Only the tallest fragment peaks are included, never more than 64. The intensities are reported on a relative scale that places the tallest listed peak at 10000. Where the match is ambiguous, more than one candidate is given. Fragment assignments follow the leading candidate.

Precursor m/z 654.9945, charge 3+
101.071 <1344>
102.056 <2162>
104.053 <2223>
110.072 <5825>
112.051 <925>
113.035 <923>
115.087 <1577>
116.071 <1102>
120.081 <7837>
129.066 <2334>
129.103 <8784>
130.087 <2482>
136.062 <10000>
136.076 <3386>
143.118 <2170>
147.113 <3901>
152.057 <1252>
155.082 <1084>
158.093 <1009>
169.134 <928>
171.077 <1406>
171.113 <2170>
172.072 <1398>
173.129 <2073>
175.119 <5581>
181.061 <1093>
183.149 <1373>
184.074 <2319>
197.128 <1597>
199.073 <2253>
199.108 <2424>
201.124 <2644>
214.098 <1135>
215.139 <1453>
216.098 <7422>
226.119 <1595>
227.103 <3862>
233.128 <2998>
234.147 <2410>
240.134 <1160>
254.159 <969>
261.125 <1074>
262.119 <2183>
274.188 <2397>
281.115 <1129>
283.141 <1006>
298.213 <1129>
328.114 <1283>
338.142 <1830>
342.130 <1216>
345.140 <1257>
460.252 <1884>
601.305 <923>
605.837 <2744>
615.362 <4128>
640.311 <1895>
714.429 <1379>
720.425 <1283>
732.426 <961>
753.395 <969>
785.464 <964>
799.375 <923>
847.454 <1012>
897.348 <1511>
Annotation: 147.113 -> y1, 234.147 -> y2, 732.426 -> y7, 847.454 -> y8, 216.098 -> b2, 345.140 -> b3, 129.103 -> y1-H2O, 130.087 -> y1-NH3, 201.124 -> y4-NH3++, 199.073 -> b2-NH3, 328.114 -> b3-NH3, 102.056 -> imm(E), 104.053 -> imm(M)
Assignment: TNEPEIM[+15.9949]ATIDKEGAISK, probability 0.90
Mods: oxidation on M7; Monoisotopic mass: 1961.9616 Da; Mass error: +0.0 ppm; Explained intensity: 27%; Bonds covered: 6 of 17; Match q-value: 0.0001; Protein: ATP synthase subunit alpha, mitochondrial (atp-1, P37211); Location: 515-532

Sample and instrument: The sample was sourced from Neurospora crassa. Digest: trypsin. What were the spectra measured on? Q Exactive.